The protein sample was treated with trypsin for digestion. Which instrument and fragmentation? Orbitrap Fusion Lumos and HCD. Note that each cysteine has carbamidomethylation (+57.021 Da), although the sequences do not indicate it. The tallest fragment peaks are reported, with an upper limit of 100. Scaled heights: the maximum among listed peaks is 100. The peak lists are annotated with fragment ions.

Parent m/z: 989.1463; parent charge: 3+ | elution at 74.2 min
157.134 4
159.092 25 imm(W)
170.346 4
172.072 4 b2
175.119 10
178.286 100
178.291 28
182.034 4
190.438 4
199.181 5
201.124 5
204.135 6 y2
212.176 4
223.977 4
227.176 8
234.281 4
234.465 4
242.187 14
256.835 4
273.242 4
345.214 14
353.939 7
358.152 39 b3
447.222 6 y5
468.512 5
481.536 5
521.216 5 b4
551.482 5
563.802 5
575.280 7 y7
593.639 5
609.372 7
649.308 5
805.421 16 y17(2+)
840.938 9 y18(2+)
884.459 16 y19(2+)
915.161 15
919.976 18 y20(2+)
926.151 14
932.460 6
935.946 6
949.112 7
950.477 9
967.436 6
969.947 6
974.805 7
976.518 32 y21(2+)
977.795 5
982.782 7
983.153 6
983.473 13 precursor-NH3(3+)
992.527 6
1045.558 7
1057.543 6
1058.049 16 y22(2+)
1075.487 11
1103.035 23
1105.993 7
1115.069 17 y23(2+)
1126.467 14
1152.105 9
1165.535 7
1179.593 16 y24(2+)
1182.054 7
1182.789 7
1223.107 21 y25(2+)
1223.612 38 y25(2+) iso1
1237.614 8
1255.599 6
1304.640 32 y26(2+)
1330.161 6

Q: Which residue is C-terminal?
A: K, that is, lysine.

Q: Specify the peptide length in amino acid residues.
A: The peptide is 29 residues long.

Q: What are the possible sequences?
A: NGWYSENYLASAPAALEHGVFIGAAGDGK
P(correct): 99%

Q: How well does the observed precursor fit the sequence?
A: Calculated m/z 989.1420 implies an error of +4.3 ppm.